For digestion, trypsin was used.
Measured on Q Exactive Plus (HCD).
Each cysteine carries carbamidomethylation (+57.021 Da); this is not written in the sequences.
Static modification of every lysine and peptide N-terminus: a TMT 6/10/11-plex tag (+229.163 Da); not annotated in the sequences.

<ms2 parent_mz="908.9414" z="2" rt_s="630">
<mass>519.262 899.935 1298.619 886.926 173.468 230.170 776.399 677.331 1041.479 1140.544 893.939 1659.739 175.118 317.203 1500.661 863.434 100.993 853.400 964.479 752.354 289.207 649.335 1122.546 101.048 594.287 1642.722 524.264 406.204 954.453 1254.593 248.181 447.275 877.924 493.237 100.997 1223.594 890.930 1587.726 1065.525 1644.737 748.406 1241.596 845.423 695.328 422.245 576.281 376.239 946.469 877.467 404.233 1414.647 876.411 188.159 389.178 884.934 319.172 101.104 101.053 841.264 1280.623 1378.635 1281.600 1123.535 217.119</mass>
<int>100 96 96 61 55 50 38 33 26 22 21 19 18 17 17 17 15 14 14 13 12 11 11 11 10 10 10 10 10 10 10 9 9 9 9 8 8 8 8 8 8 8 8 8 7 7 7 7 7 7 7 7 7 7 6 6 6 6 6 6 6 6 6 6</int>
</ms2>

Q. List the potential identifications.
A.
#1 SSDGTVSTTGTTSSSGR: 99%

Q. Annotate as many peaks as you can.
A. 175.118: y1+; 230.170: whole tag; 289.207: a1+; 317.203: b1+; 319.172: y3+; 376.239: a2+; 389.178: y4-NH3+; 404.233: b2+; 406.204: y4+; 493.237: y5+; 519.262: b3+; 576.281: b4+; 594.287: y6+; 649.335: a5+; 677.331: b5+; 695.328: y7+; 748.406: a6+; 752.354: y8+; 776.399: b6+; 845.423: b7-H2O+; 853.400: y9+; 863.434: b7+; 899.935: precursor-H2O++; 946.469: b8-H2O+; 954.453: y10+; 964.479: b8+; 1041.479: y11+; 1065.525: b9+; 1122.546: b10+; 1123.535: y12-NH3+; 1140.544: y12+; 1223.594: b11+; 1241.596: y13+; 1281.600: y14-NH3+; 1298.619: y14+; 1500.661: y16+